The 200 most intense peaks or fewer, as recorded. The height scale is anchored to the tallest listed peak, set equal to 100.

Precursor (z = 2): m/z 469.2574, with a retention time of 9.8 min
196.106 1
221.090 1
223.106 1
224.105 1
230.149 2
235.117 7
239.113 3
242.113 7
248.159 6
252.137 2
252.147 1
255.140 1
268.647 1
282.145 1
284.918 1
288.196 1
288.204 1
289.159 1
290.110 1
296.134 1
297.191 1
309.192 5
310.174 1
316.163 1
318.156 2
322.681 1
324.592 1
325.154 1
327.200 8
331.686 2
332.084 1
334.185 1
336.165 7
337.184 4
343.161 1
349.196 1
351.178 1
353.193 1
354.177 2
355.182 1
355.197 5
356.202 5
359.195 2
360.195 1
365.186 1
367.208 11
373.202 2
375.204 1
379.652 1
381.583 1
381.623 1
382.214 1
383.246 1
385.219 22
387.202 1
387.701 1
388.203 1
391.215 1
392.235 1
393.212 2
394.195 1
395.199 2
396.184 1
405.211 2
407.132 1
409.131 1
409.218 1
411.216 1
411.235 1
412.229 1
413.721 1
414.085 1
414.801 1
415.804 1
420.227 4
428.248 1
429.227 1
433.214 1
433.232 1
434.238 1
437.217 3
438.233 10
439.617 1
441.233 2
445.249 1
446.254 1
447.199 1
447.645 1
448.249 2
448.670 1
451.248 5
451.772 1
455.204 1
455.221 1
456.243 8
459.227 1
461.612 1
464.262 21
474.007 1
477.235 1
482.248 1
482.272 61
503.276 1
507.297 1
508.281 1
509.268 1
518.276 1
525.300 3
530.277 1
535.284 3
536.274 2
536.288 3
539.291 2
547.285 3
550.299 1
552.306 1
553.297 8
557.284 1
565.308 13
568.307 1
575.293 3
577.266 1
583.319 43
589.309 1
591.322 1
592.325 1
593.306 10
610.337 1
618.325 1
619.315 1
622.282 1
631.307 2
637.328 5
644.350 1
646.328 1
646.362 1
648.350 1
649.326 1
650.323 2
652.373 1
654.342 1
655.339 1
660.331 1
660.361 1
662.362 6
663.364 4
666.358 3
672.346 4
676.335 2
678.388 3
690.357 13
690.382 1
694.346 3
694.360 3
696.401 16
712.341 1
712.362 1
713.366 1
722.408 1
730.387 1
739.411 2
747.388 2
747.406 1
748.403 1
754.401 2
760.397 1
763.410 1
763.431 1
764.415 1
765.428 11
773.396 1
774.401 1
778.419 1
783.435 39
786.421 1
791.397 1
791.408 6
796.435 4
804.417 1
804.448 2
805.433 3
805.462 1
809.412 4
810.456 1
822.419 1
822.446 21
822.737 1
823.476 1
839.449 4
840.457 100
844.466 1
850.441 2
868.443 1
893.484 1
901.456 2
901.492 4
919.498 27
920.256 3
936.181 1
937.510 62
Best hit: PGSITPHTK, firm
Calculated mass: 936.5029 Da | Intensity explained: 71% | Protein: Elongation factor Tu (tufA, Q99QM0) | Residues: 298-306 | Taxon: Caulobacter vibrioides | Observed mass: 936.500 Da
Fragment assignments:
| m/z | ion |
|---|---|
| 840.457 | y(8) |
| 937.510 | precursor |
| 482.272 | y(4) |
| 583.319 | y(5) |
| 783.435 | y(7) |
| 385.219 | y(3) |
| 822.446 | y(8)-H2O |
| 464.262 | y(4)-H2O |
| 696.401 | y(6) |
| 565.308 | y(5)-H2O |
| 690.357 | b(7) |
| 367.208 | y(3)-H2O |
| 765.428 | y(7)-H2O |
| 438.233 | b(5)-H2O |
| 553.297 | b(6) |
| 327.200 | a(4) |
| 456.243 | b(5) |
| 235.117 | internal-PH |
| 336.165 | internal-TPH |
| 242.113 | b(3) |
| 791.408 | b(8) |
| 662.362 | a(7) |
| 248.159 | y(2) |
| 355.197 | b(4) |
| 672.346 | b(7)-H2O |
| 663.364 | a(7)+i |
| 337.184 | b(4)-H2O |
| 437.217 | internal-TPHT |
| 239.113 | internal-HT |
| 678.388 | y(6)-H2O |
| 535.284 | b(6)-H2O |
| 525.300 | a(6) |
| 318.156 | internal-TPH-H2O |
| 359.195 | internal-GSIT |
| 230.149 | y(2)-H2O |
| 224.105 | b(3)-H2O |
| 428.248 | a(5) |
| 763.410 | a(8) |
| 773.396 | b(8)-H2O |
| 387.202 | b(8)-H2O²⁺ |
| 764.415 | a(8)+i |
| 387.701 | b(8)-H2O²⁺+i |

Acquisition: The material is from Caulobacter vibrioides NA1000. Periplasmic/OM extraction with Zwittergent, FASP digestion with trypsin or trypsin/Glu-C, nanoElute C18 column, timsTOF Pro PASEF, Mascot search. Experimental condition: strain: NA1000; medium: PYE. The digest was prepared with trypsin. The mass spectrometer was timsTOF Pro.